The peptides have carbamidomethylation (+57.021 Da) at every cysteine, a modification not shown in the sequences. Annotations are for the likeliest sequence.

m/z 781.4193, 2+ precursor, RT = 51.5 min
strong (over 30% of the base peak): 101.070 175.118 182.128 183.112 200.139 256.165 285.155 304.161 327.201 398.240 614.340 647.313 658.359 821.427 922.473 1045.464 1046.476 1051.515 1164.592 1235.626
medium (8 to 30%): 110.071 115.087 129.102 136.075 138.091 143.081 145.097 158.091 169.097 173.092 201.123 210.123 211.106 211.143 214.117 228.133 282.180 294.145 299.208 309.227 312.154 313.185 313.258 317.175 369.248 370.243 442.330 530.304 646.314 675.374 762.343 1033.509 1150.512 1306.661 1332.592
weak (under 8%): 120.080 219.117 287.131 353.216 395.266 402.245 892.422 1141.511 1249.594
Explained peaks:
  175.12 y1 +R
  402.25 y4 +GAV
  530.30 y6 +GA
  658.36 y8 +GA
  821.43 y9 +Y
  922.47 y10 +T
  1051.52 y11 +E
  1164.59 y12 +I
  1235.63 y13 +A
  1306.66 y14 +A
  143.08 b2 +AA
  256.17 b3 +I
  327.20 b4 +A
  398.24 b5 +A
  158.09 y1-NH3
  1033.51 y11-H2O
  115.09 a2
  299.21 a4
  370.24 a5
  228.13 int GAV
  369.25 int IAAI
  136.08 immonium Y
Rank 1: AAIAAIETYGAGAGAVR (prob. 99%)
Modified residues: none; Chemical formula: C68H112N20O22; Mass error: -1.3 ppm; Intensity explained: 47%; Cleavages seen: 11 of 16; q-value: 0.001; Residues whose order the peaks leave open: G10-A11, G12-A13, G14-V16

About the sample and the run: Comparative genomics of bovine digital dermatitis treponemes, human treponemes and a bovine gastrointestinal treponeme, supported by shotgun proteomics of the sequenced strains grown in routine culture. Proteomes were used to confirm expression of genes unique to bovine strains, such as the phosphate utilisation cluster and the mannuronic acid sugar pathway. The sample: material: cell pellet. The peptides result from digestion with trypsin. MS/MS acquired on Q Exactive.